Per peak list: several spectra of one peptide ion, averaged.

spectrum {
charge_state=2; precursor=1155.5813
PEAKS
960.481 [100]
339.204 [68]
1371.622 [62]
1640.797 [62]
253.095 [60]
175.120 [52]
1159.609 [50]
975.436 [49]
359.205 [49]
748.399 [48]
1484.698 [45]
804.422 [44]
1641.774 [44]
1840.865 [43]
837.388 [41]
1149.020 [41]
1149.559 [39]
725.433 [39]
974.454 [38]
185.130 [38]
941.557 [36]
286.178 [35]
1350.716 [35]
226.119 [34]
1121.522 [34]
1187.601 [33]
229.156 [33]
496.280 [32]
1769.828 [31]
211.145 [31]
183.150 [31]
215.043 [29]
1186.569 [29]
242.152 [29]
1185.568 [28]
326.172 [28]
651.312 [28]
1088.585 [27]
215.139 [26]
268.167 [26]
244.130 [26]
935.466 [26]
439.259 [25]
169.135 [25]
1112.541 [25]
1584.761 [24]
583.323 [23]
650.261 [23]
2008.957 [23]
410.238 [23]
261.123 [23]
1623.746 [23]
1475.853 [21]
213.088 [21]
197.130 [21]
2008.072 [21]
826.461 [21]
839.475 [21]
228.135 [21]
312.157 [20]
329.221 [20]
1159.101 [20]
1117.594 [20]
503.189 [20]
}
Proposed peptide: IATAIAEGVISYFHWFDNQK (high)
Modified residues: none
Theoretical neutral mass: 2309.1481 Da
Explained intensity: 32%
Bond coverage: 11 of 19
Protein match: N-acetylmuramoyl-L-alanine amidase AmiA (amiA, P36548)
Protein positions: 264-283
Organism: Escherichia coli
Residues whose order the peaks leave open: I1-A2, A4-I5, G8-V9, S11-Y12, F16-K20
Labelled peaks:
b2: 185.130
int ATA-H2O: 226.119
int ATA: 244.130
b3-H2O: 268.167
b3: 286.178
b4-H2O: 339.204
y5: 651.312
b9: 826.461
y6: 837.388
y7: 974.454
y8: 1121.522
y10: 1371.622
y11: 1484.698
y13-NH3: 1623.746
y13: 1640.797
y13+i: 1641.774
y14: 1769.828
y15: 1840.865

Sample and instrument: The sample was prepared from Escherichia coli. For these spectra the fragmentation method was HCD.